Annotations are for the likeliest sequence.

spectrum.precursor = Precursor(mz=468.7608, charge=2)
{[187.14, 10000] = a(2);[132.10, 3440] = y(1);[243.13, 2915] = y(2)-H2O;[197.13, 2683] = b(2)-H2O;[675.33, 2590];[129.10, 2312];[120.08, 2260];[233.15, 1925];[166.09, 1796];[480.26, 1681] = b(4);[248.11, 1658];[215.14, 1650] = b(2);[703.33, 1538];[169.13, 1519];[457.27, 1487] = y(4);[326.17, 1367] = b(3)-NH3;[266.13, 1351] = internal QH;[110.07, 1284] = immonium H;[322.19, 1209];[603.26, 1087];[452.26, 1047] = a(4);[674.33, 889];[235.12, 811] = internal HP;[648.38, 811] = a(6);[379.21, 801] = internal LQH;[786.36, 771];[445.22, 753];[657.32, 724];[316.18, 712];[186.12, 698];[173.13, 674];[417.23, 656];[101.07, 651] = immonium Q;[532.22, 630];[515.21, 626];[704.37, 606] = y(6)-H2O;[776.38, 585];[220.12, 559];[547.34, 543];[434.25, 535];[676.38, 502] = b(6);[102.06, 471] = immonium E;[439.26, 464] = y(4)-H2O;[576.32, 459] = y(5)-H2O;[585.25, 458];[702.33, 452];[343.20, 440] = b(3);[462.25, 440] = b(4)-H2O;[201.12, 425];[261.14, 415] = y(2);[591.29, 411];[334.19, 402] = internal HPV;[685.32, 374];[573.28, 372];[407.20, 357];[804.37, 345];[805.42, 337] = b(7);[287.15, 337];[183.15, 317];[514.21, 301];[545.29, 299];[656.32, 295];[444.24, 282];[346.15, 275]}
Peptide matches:
1) TLQHPVEL (very high)
PTMs: none; Monoisotopic mass: 935.5076 Da; Precursor error: -0.6 ppm; Backbone bonds with an ion: 5 of 7; Species: Caenorhabditis elegans; Precursor neutral mass: 935.507 Da

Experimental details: The sample under study is from Caenorhabditis elegans. Recorded for this sample: strain: syp-4::ha(ie29); gfp::cosa-1(meIs8); genotype: HA-tagged SYP-4, GFP-tagged COSA-1; material: meiotic nuclei from germline; time: young adult (48 hours after L1); medium: peptone-enriched nematode growth medium with E. coli OP50; treatment: bait: anti-HA antibody (SYP-4::HA); extract: anti-HA immunoprecipitation, in-gel digestion. Digestion enzyme: chymotrypsin.